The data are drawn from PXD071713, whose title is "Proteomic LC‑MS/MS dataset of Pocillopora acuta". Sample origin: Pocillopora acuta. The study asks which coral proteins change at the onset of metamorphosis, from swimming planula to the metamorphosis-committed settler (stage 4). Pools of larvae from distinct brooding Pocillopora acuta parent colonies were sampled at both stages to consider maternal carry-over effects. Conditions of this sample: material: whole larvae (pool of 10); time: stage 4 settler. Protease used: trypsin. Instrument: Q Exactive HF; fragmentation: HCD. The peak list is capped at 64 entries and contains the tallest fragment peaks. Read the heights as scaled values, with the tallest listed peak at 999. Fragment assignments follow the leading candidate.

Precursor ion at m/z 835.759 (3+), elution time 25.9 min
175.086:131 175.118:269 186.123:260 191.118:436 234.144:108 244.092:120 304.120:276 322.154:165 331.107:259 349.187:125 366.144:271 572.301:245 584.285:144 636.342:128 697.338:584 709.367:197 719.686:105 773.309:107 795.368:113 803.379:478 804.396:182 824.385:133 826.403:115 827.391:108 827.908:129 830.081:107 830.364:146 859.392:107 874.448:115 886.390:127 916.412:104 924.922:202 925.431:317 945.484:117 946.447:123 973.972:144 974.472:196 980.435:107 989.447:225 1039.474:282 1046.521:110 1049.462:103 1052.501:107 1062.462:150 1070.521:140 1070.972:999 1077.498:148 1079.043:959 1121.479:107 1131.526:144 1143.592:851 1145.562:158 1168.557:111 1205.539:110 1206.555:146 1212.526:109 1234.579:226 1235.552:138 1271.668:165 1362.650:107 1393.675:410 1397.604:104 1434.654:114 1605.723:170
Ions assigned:
y19++	1079.043
y10	1143.592
y1	175.118
y10++	572.301
b11	1234.579
y17++ 13C	974.472
y11	1271.668
y17++	973.972
y19-NH3++	1070.521
y11++	636.342
b3	349.187
y8	945.484
y7	874.448
y9	1046.521
b12	1362.650
b10	1121.479
parent-NH3+++	830.081
b19++	1052.501
y19+++	719.686
Leading candidate: YGKPLC[Carbamidomethyl]DETGIKPTAC[Carbamidomethyl]QALQVR
Confidence: highly likely
Close rivals: none close
Intensity explained: 32%
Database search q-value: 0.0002
Protein: Uncharacterized protein (pdam_00011689, A0A3M6URF6)
Precursor neutral mass: 2504.255 Da
Residues whose order the peaks leave open: Y1-K3, P4-L5, C6-G10, C16-L19, Q20-V21